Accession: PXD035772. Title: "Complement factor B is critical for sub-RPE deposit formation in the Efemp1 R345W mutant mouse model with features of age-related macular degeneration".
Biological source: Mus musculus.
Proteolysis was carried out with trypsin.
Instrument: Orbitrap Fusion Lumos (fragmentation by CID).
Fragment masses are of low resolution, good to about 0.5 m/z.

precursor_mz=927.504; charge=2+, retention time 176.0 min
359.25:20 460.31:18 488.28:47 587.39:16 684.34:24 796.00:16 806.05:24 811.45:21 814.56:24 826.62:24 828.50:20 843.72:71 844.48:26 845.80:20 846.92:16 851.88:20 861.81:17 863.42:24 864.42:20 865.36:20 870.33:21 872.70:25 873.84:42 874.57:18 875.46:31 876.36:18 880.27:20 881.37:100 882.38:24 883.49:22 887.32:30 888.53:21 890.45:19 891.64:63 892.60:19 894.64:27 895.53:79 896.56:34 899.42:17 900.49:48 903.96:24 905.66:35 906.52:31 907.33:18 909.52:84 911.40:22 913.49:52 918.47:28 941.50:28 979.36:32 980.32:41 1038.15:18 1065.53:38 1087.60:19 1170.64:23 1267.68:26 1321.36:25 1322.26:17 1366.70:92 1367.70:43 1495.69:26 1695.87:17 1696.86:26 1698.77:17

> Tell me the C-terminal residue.
Residue: arginine (R).

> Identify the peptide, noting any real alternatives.
[TMT6plex]-EEPVAADVINPMALR (0.99)

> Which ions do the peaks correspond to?
359.25 y3 or b1; 460.31 a2; 488.28 b2; 587.39 y5; 684.34 b4; 814.56 y7; 913.49 y8; 918.47 precursor-H2O(2+); 941.50 b7; 1170.64 y11; 1267.68 b10; 1366.70 y13; 1367.70 y13 13C; 1495.69 b12 or y14

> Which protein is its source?
U4/U6.U5 tri-snRNP-associated protein 1 (Sart1, Q9Z315), residues 148 to 162.

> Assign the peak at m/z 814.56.
m/z 814.56 is identified as y7, representing the last 7 residues (INPMALR), charge 1+.